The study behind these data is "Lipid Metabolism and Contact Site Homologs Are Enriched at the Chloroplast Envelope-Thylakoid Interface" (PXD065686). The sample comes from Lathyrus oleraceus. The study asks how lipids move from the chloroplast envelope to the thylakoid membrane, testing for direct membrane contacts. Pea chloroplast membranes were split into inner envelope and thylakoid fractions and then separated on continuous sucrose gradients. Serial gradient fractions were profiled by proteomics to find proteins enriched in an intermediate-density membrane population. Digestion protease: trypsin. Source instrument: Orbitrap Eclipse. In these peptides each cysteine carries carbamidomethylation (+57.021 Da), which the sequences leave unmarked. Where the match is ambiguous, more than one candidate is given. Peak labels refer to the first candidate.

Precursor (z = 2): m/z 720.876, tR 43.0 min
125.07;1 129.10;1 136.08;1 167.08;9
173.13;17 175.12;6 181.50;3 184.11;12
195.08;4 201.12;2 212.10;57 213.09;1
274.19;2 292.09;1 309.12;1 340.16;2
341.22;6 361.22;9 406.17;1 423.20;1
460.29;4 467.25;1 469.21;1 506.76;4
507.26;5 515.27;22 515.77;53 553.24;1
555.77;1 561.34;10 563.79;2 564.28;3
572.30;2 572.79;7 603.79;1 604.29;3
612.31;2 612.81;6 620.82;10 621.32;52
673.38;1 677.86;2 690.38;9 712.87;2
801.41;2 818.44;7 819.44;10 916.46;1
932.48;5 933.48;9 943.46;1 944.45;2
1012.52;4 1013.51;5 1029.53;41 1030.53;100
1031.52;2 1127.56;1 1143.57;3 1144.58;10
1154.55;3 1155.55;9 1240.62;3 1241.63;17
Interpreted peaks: 173.13 [a(2)]; 175.12 [y(1)]; 201.12 [b(2)]; 274.19 [y(2)]; 340.16 [int PNQ]; 361.22 [y(3)]; 423.20 [int PNPN]; 460.29 [y(4)]; 469.21 [int PNQE]; 506.76 [y(9)-NH3++]; 507.26 [y(9)-NH3++ iso1]; 515.27 [y(9)++]; 561.34 [y(5)]; 572.30 [y(10)++]; 612.31 [y(11)-NH3++]; 620.82 [y(11)++]; 690.38 [y(6)]; 801.41 [y(7)-NH3]; 818.44 [y(7)]; 932.48 [y(8)]; 1029.53 [y(9)]; 1143.57 [y(10)]; 1240.62 [y(11)]
Putative peptide: SLPNPNQETVSVR [almost certain, 99%]
Formula: C60H101N19O22 | Monoisotopic mass: 1439.7369 Da | Share of listed intensity explained: 30% | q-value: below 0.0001 | Organism: Pisum sativum